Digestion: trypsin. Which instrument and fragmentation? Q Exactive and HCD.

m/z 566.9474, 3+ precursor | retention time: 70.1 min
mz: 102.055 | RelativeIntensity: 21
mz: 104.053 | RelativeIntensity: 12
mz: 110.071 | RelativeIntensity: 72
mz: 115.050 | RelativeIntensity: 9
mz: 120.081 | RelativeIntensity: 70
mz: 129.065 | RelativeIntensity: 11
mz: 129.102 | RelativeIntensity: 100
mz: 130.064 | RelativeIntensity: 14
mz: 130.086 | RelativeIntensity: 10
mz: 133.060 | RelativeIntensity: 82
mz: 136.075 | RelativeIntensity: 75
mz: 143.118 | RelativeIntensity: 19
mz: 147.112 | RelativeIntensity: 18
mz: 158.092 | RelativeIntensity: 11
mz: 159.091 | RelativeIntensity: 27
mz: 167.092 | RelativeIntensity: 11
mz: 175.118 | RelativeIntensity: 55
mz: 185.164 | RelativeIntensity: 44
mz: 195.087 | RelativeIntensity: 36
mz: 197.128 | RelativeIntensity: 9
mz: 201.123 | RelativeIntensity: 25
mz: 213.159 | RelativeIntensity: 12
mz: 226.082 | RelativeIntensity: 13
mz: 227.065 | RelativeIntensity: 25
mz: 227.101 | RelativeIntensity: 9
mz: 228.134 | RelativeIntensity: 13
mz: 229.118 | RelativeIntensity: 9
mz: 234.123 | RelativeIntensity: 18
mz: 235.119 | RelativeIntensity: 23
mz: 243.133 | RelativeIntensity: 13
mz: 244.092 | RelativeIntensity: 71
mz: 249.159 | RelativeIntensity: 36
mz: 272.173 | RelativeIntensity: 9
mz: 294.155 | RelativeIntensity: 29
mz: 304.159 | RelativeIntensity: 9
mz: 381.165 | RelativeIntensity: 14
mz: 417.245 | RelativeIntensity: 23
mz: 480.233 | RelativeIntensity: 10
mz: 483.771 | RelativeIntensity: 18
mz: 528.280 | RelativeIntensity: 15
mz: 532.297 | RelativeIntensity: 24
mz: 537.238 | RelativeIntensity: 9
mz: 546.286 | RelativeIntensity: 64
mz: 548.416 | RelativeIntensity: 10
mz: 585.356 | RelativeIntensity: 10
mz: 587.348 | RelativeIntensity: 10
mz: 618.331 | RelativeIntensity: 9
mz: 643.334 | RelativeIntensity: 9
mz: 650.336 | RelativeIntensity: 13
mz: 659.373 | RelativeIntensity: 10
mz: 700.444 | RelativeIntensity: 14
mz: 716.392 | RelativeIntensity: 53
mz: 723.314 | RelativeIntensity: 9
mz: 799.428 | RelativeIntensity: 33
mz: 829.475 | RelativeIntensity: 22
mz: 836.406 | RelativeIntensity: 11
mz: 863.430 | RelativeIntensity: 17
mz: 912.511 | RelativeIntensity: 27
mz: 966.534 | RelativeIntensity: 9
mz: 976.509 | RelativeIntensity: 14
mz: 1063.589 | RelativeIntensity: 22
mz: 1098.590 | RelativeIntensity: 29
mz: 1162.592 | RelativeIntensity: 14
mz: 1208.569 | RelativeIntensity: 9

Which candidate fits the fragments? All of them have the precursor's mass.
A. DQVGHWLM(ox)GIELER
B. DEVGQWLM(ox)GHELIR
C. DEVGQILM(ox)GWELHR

A, which is DQVGHWLM(ox)GIELER.

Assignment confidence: confident, 99%
Annotated peaks:
175.12  y1+ +R
304.16  y2+ +E
417.25  y3+ +L
546.29  y4+ +E
659.37  y5+ +I
716.39  y6+ +G
863.43  y7+ +M(ox)
976.51  y8+ +L
1162.59  y9+ +W
650.34  y10++ +H
244.09  b2+ +DQ
537.24  b5+ +VGH
723.31  b6+ +W
836.41  b7+ +L
158.09  y1-NH3+
528.28  y4-H2O+
799.43  y7-CH4SO+
912.51  y8-CH4SO+
1098.59  y9-CH4SO+
618.33  y10-CH4SO++
226.08  b2-H2O+
227.07  b2-NH3+
294.16  internal-VGH
381.17  internal-GHW
480.23  internal-VGHW
102.06  imm(E)
104.05  imm(M)
110.07  imm(H)
159.09  imm(W)